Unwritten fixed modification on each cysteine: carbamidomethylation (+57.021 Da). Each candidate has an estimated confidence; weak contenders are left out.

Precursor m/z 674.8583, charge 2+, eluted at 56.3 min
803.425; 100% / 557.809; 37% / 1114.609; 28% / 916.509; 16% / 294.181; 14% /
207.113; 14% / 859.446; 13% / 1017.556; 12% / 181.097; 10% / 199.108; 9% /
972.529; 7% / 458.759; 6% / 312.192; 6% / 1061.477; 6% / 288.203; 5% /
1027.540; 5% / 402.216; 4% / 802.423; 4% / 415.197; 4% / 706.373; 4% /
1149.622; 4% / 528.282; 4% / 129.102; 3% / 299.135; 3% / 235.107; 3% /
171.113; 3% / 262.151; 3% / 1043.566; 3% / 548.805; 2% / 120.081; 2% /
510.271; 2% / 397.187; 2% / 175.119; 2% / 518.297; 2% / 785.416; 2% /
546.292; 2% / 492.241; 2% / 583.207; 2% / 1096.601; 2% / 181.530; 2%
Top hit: SFPTLPTLTESR (confidence 99%)
Monoisotopic mass: 1347.7034 Da
Mass error: -1.0 ppm
From protein: Runt-related transcription factor 3 (RUNX3, Q13761)
Residues: 251-262
Species: Homo sapiens
Observed mass: 1347.702 Da
Order not fixed by the main ion series: S1-F2, T7-L8, T9-E10
Ions assigned:
175.119: y1
262.151: y2
492.241: y4
706.373: y6
803.425: y7
402.216: y7^2+
916.509: y8
458.759: y8^2+
1017.556: y9
1114.609: y10
557.809: y10^2+
235.107: b2
546.292: b5
785.416: y7-H2O
1096.601: y10-H2O
548.805: y10-H2O^2+
415.197: b4-H2O
528.282: b5-H2O
207.113: a2
518.297: a5
171.113: int PT-CO
181.097: int PT-H2O
199.108: int PT
294.181: int PTL-H2O
312.192: int PTL
120.081: Imm-F

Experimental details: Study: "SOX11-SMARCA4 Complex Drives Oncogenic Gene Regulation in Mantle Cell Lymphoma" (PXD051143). The sample material stems from Homo sapiens. Experimental condition: strain: JVM2; material: nuclear protein extract; genotype: BioID2-SOX11 fusion; treatment: doxycycline 0.1 ug/mL and biotin 50 uM; time: 24 h; extract: streptavidin pull-down of biotinylated proteins. Digested with trypsin. Mass spectrometer Orbitrap Fusion Lumos, fragmentation HCD.